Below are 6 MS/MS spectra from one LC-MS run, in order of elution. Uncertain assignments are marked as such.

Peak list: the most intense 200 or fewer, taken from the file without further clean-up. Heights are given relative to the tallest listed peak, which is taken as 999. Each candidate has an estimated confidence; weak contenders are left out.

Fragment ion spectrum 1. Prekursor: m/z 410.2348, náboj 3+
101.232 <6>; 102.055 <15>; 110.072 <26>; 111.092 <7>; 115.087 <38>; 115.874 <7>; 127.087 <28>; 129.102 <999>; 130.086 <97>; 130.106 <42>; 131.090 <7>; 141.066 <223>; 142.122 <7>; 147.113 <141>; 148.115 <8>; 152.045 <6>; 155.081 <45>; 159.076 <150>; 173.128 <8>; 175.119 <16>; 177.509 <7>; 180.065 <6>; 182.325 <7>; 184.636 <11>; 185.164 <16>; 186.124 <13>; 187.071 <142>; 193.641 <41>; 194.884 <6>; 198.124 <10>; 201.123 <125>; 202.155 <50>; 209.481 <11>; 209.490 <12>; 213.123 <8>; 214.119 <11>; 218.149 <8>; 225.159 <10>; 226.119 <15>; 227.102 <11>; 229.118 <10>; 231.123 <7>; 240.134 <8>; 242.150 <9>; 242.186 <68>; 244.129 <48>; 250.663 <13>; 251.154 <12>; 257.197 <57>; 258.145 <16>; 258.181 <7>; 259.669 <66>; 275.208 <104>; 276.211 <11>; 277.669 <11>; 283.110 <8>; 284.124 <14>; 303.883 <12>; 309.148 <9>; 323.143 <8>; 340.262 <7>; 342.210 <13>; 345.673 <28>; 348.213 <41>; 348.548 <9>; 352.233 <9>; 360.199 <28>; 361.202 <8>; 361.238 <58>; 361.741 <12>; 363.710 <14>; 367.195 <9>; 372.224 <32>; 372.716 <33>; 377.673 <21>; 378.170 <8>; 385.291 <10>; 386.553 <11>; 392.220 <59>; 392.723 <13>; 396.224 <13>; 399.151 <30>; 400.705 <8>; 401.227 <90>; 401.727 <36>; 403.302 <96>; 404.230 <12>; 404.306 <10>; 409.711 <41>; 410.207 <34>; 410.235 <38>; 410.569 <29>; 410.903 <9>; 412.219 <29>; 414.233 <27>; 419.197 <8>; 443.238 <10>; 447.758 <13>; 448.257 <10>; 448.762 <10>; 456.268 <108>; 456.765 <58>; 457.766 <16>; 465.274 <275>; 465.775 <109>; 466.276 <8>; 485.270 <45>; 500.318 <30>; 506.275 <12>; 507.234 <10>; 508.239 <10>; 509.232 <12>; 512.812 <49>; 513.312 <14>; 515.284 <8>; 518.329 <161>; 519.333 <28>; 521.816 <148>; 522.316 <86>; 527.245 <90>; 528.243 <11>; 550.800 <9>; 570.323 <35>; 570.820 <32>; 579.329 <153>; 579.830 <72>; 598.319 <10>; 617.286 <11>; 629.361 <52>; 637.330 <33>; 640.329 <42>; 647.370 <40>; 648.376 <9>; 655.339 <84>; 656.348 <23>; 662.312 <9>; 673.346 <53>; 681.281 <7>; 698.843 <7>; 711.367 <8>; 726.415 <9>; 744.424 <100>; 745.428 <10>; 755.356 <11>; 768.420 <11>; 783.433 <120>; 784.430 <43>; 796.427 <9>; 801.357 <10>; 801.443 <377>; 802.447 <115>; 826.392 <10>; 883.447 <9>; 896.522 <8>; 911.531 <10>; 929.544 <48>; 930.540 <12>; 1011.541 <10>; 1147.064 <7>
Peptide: no reliable match

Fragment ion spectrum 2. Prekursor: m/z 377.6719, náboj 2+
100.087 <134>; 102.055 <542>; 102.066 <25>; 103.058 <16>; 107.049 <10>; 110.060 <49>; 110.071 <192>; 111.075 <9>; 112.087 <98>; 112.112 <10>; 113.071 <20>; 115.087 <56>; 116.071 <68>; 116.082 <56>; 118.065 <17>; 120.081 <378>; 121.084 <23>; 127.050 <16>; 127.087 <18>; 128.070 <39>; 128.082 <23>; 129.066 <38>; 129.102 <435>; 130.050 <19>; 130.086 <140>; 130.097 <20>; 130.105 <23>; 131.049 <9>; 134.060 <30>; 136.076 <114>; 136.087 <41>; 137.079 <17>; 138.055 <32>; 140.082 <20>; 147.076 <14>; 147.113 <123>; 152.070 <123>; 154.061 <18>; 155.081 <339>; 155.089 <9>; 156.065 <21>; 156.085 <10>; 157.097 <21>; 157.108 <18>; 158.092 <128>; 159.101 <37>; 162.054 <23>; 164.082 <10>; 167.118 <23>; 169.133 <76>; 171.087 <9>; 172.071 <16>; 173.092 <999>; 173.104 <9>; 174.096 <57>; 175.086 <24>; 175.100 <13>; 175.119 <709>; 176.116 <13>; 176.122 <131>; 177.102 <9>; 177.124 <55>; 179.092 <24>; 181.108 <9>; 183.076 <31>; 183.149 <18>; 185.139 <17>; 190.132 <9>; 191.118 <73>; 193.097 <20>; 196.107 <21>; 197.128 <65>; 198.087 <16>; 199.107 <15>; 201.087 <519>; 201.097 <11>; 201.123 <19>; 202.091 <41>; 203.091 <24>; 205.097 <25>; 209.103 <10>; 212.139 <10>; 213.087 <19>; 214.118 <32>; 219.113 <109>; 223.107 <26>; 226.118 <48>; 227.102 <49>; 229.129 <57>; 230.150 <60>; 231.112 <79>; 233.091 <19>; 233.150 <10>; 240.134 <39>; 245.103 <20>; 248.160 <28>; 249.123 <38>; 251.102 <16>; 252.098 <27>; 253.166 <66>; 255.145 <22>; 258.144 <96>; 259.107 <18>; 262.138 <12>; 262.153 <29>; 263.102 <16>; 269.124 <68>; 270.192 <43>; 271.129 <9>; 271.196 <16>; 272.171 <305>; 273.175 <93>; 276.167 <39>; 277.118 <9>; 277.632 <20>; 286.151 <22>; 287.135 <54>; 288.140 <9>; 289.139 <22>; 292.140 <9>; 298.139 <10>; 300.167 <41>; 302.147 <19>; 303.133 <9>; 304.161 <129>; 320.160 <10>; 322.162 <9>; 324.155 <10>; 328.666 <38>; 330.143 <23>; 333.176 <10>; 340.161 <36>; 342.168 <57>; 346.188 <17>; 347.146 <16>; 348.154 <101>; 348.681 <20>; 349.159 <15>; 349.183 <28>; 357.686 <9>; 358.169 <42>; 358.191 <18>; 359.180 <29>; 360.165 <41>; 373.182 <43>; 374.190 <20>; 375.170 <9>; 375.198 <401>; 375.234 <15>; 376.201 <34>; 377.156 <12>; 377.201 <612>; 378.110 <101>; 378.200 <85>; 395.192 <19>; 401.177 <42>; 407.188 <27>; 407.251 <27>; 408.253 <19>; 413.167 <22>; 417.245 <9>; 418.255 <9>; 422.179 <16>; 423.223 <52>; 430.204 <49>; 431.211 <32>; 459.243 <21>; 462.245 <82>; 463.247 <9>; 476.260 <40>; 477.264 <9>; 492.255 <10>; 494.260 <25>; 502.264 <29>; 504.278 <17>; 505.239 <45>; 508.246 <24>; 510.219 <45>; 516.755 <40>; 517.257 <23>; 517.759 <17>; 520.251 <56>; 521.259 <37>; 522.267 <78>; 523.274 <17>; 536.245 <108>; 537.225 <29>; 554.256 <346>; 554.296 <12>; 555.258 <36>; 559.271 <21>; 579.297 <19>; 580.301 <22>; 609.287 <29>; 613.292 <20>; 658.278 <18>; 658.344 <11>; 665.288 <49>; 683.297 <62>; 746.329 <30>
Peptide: no confident match

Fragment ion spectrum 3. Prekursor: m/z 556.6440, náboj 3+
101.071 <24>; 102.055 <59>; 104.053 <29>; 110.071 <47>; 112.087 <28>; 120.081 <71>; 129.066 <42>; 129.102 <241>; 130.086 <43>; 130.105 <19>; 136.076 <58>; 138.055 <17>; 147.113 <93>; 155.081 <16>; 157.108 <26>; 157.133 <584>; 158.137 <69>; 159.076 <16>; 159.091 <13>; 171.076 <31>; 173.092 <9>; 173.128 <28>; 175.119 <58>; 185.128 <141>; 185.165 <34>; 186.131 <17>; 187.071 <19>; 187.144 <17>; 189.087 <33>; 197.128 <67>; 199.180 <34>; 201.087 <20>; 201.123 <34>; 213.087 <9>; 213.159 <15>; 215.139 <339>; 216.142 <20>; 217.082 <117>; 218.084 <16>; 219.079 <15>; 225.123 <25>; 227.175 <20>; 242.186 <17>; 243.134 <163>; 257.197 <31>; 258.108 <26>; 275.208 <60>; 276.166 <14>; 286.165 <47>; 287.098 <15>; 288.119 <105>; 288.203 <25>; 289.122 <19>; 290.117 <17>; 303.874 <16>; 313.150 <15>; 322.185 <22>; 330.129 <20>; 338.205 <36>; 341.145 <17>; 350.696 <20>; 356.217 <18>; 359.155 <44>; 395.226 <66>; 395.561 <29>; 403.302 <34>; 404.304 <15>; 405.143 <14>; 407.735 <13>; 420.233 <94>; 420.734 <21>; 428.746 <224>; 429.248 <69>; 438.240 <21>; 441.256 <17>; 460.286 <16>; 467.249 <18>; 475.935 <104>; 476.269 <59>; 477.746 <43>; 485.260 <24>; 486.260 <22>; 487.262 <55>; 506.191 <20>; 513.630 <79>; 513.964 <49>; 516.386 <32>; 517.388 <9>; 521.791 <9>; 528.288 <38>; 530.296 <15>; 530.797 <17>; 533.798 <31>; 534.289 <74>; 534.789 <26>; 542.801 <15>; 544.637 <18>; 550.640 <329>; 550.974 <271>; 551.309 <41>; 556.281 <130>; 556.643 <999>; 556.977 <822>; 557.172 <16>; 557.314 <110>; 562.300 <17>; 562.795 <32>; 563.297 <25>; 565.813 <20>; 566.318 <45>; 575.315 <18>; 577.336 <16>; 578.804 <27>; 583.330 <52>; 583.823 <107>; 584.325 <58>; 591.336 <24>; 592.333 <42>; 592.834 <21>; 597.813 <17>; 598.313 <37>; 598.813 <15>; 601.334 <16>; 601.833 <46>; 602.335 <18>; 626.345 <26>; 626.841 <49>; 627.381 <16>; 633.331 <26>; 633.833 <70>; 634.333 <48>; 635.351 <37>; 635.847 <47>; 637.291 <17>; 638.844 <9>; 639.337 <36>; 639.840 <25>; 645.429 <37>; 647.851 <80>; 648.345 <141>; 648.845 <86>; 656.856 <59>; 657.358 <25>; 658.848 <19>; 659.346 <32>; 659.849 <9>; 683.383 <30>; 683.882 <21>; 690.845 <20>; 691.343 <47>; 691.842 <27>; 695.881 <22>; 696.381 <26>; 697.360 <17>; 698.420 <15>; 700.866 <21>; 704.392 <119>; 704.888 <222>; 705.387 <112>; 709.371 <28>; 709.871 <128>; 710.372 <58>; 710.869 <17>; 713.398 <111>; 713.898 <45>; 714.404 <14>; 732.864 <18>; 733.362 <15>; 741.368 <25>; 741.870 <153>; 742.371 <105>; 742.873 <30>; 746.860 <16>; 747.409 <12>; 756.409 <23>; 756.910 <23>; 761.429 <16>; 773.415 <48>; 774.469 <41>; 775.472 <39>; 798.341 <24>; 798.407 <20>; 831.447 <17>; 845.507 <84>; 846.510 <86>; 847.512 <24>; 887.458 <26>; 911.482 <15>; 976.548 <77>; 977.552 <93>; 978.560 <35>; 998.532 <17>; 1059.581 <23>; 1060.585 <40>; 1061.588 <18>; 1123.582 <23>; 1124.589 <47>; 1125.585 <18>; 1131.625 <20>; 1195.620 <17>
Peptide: EILEVLDGRRPTGGR
Estimated probability: 0.90
Backbone bonds with an ion: 9 of 14 | Species: Homo sapiens | Order taken from the database: L6-D7, G8-R9, P11-G14
Fragment annotation: a1 102.055, Imm-R-17 112.087, y1-18 157.108, y1 175.119, a2 215.139, a2+i 216.142, b2-18 225.123, b2 243.134, internal PTGG 313.150, y6(2+) 322.185, b3-18 338.205, b3 356.217, y8-17(2+) 420.233, y8-17(2+)+i 420.734, y8(2+) 428.746, y8(2+)+i 429.248, y12(3+) 438.240, b4-18 467.249, y13(3+) 475.935, y13(3+)+i 476.269, y9-17(2+) 477.746, b4 485.260, y5 487.262, y14(3+) 513.630, y14(3+)+i 513.964, y10-18(2+) 533.798, y10-17(2+) 534.289, y10-17(2+)+i 534.789, y10(2+) 542.801, prec-18(3+) 550.640, prec-18(3+)+i 550.974, prec-18(3+)+2i 551.309, prec(3+) 556.643, prec(3+)+i 556.977, prec(3+)+2i 557.314, b5-18 566.318, y11-18(2+) 583.330, y11-17(2+) 583.823, y11-17(2+)+i 584.325, b10(2+) 591.336, y11(2+) 592.333, y11(2+)+i 592.834, y12-18(2+) 647.851, y12-17(2+) 648.345, y12-17(2+)+i 648.845, y12(2+) 656.856, y12(2+)+i 657.358, y13-18(2+) 704.392, y13-17(2+) 704.888, y13-17(2+)+i 705.387, y13(2+) 713.398, y13(2+)+i 713.898, y13(2+)+2i 714.404, b14(2+) 747.409, y14-17(2+) 761.429

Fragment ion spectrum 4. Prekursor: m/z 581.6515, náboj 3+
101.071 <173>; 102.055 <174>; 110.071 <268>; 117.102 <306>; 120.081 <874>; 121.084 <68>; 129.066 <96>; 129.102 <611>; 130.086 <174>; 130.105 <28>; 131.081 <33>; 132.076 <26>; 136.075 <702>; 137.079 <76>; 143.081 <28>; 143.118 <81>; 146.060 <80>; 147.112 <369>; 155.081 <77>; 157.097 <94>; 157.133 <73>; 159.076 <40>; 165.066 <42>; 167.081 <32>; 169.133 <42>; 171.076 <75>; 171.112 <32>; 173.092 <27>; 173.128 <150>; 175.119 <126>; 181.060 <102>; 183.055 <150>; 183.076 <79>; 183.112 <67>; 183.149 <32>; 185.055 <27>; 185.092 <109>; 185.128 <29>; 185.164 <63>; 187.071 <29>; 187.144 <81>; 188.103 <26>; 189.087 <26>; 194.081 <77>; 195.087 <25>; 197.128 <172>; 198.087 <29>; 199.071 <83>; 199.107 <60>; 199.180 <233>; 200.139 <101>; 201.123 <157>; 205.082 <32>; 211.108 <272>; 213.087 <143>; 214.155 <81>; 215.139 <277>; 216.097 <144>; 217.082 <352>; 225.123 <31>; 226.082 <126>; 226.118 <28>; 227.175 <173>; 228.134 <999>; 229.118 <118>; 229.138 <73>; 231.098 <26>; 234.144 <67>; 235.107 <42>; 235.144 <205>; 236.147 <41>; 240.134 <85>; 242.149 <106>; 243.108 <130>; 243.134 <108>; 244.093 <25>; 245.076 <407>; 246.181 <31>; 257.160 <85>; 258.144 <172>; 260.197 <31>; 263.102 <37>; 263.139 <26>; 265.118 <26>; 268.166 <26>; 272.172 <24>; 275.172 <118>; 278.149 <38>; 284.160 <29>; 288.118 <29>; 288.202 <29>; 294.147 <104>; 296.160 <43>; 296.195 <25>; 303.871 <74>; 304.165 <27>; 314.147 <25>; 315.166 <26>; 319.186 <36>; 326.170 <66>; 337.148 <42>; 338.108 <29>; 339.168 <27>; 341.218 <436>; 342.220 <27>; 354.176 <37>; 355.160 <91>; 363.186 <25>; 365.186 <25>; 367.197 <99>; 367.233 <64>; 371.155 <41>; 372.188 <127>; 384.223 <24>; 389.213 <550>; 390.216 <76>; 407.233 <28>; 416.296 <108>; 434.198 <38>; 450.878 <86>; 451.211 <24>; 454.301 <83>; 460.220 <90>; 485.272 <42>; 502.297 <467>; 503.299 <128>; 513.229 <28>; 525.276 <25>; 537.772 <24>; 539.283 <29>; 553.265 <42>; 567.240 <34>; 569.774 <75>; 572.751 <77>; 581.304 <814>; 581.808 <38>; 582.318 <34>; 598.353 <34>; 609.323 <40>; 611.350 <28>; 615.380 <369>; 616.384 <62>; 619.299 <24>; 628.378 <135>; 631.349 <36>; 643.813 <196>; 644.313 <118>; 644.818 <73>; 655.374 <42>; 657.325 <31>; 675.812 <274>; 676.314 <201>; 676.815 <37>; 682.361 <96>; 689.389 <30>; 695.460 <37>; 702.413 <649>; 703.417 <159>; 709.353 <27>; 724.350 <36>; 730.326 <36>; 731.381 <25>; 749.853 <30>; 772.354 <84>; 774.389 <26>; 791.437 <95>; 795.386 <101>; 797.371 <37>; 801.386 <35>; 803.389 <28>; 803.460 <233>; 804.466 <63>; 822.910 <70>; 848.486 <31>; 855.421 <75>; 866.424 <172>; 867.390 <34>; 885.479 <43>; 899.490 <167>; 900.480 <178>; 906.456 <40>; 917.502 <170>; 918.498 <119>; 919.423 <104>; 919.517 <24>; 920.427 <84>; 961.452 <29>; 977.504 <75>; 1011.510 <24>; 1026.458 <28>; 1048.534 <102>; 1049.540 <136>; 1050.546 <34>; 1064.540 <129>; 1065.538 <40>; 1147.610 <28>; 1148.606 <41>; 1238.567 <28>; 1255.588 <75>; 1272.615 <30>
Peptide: unidentified

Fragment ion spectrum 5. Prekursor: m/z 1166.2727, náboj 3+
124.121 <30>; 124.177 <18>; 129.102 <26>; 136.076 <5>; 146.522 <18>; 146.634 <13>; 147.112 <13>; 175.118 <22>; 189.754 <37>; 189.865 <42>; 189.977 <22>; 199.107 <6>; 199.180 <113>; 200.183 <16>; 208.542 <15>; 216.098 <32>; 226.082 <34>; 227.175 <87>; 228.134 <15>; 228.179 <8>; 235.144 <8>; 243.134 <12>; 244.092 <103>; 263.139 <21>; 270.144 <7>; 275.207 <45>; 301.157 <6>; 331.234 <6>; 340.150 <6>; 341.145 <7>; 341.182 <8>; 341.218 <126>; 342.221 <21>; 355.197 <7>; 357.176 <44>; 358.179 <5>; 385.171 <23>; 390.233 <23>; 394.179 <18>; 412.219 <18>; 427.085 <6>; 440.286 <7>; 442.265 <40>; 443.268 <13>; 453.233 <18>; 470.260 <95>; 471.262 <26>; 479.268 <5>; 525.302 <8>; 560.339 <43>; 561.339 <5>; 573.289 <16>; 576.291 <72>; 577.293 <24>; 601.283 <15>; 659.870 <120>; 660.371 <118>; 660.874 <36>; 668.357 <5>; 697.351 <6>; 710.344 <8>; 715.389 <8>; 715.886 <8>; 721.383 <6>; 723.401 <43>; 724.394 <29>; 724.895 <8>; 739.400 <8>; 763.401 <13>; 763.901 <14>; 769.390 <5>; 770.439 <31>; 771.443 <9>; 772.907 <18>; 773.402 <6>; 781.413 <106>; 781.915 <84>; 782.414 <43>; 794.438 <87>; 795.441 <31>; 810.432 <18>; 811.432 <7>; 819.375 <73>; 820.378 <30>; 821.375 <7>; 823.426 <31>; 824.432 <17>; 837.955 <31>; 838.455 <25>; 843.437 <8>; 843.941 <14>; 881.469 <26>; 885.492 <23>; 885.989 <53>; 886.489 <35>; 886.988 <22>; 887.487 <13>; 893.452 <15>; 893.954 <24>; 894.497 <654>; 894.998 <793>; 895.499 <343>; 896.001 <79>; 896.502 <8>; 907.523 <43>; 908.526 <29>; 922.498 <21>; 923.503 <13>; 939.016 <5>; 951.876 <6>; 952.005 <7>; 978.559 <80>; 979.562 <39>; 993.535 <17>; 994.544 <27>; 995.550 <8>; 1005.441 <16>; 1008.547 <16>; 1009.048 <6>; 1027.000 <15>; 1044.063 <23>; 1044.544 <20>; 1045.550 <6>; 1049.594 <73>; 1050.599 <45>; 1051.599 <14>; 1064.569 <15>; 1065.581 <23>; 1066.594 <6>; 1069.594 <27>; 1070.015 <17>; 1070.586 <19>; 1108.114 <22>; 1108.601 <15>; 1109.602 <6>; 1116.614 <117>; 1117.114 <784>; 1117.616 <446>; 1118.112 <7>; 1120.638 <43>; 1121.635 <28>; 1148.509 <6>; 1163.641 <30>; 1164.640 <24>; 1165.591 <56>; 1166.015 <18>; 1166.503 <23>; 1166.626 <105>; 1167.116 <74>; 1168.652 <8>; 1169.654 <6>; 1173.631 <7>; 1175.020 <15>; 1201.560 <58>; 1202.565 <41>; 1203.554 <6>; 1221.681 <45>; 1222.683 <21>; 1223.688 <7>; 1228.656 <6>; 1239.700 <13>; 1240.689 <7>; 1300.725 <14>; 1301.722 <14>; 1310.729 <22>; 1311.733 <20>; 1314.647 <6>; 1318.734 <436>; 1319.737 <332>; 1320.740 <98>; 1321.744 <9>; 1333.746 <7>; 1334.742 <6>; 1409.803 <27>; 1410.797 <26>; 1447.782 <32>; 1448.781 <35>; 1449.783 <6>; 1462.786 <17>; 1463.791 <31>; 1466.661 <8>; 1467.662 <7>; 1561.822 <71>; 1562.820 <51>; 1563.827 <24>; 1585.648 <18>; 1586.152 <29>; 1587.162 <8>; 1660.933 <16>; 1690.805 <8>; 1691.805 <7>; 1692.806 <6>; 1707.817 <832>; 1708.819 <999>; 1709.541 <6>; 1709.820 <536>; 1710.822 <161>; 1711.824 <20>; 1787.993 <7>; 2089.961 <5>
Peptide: no confident match

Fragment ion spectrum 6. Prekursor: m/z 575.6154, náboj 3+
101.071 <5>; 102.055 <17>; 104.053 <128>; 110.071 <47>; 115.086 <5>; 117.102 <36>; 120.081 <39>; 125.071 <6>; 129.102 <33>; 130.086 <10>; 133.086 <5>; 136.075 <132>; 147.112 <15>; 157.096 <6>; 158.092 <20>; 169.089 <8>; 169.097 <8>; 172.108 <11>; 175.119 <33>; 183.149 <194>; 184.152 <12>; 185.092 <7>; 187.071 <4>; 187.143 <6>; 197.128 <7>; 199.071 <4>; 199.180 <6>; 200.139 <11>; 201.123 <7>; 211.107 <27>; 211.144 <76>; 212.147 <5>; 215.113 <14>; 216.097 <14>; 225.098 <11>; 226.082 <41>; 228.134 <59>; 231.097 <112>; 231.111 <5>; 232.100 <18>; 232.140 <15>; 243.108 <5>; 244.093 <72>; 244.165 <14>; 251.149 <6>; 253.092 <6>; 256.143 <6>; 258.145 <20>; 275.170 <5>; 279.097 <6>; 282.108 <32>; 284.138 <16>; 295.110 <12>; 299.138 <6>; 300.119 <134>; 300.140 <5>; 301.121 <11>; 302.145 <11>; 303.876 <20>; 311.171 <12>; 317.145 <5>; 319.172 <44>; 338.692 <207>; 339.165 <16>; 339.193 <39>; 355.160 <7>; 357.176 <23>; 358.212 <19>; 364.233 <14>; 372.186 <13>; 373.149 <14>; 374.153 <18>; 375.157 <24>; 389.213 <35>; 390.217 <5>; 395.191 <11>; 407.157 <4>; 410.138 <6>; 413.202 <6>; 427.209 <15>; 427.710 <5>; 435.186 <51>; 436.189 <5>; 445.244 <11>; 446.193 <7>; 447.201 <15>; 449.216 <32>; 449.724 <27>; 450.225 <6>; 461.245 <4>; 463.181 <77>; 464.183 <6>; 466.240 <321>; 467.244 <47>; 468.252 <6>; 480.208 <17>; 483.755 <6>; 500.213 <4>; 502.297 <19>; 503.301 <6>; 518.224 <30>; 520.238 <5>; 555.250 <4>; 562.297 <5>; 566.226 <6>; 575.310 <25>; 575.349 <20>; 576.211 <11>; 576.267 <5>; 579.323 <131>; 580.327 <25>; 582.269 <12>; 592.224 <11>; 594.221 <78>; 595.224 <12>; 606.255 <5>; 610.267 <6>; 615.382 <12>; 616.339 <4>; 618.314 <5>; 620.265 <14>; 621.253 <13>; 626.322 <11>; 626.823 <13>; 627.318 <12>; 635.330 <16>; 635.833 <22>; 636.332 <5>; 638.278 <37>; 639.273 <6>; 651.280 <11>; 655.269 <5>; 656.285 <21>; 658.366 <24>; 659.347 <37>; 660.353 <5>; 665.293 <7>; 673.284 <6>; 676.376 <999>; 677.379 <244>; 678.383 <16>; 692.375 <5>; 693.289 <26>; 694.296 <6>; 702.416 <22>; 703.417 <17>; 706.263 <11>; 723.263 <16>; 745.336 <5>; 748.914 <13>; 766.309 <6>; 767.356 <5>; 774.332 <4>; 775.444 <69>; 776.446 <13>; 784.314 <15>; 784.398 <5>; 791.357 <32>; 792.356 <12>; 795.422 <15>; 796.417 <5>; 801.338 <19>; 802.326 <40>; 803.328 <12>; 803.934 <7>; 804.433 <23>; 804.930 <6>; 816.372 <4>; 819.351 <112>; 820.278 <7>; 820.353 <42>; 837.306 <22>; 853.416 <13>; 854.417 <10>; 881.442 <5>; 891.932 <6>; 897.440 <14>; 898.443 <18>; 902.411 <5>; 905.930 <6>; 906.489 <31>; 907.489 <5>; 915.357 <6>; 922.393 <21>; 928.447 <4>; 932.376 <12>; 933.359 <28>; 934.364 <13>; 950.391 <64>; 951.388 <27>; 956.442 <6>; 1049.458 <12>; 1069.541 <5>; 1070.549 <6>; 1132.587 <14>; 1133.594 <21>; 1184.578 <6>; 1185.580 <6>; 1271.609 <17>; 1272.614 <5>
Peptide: ENLPSDYMVPIFSGR
Estimated probability: 0.99
Backbone bonds with an ion: 13 of 14 | Species: Homo sapiens | Order taken from the database: E1-N2
Fragment annotation: a1 102.055, Imm-M 104.053, Imm-F 120.081, Imm-Y 136.075, internal PS-28 157.096, y1-17 158.092, y1 175.119, internal LP-28 183.149, internal LP-28+i 184.152, internal PS 185.092, internal VP 197.128, internal NL-28 200.139, internal LP 211.144, internal LP+i 212.147, y2-17 215.113, a2 216.097, b2-18 226.082, internal NL 228.134, y2 232.140, b2 244.093, internal DY 279.097, internal PSD-18 282.108, internal YM 295.110, internal PSD 300.119, internal PSD+i 301.121, y3-17 302.145, y3 319.172, y6(2+) 338.692, b3-18 339.165, y6(2+)+i 339.193, b3 357.176, internal PIF 358.212, internal DYM 410.138, internal LPSD 413.202, internal PIFS 445.244, y4-17 449.216, internal PSDY 463.181, internal PSDY+i 464.183, y4 466.240, y4+i 467.244, y5-17 562.297, y5 579.323, y5+i 580.327, internal PSDYM 594.221, internal PSDYM+i 595.224, b6-18 638.278, b6 656.285, y6-18 658.366, y6-17 659.347, y6-17+i 660.353, y6 676.376, y6+i 677.379, y6+2i 678.383, internal PSDYMV 693.289, internal PSDYMV+i 694.296, y7 775.444, y7+i 776.446, a7 791.357, a7+i 792.356, b7-18 801.338, b7-17 802.326, b7-17+i 803.328, b7 819.351, b7+i 820.353, y8 906.489, y8+i 907.489, a8 922.393, b8-18 932.376, b8-17 933.359, b8-17+i 934.364, b8 950.391, b8+i 951.388, b9 1049.458, y9 1069.541, y9+i 1070.549, y10 1184.578, y10+i 1185.580, y11 1271.609, y11+i 1272.614

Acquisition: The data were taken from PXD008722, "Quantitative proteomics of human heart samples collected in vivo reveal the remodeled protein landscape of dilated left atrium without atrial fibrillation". Source species: Homo sapiens. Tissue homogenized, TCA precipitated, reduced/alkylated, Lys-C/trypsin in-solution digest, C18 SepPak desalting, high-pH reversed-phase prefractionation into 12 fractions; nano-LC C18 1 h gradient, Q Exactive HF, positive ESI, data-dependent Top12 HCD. Conditions of this sample: material: right atrium biopsy; clinical group: mitral valve regurgitation; fraction: 4. The protease here was trypsin. The peptide ions were fragmented by HCD.